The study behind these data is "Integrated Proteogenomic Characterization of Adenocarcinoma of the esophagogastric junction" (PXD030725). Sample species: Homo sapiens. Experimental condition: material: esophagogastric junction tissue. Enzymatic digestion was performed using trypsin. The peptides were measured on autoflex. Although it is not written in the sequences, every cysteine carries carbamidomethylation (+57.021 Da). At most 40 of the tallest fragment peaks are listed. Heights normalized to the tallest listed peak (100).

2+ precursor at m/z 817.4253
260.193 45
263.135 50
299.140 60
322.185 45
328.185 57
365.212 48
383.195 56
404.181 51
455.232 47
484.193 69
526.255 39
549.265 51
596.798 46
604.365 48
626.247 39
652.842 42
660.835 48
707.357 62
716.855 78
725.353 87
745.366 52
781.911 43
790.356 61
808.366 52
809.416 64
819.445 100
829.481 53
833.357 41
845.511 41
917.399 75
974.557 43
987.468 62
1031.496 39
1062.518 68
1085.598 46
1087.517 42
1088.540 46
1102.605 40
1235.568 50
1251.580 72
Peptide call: AIESMEQQLSELKK
Posterior probability: 99%
Elemental formula: C69H120N18O25S
Calculated mass: 1632.8393 Da
Matched intensity: 26%
Bond coverage: 7 of 13
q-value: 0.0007
Precursor neutral mass: 1632.836 Da
Order not fixed by the main ion series: S4-M5, E6-Q7, S10-K14
Annotation: 604.365 [y5]; 845.511 [y7]; 1102.605 [y9]; 660.835 [y11^2]; 725.353 [y12^2]; 781.911 [y13^2]; 917.399 [b8]; 1085.598 [y9-17]; 716.855 [y12-17^2]; 383.195 [b4-18]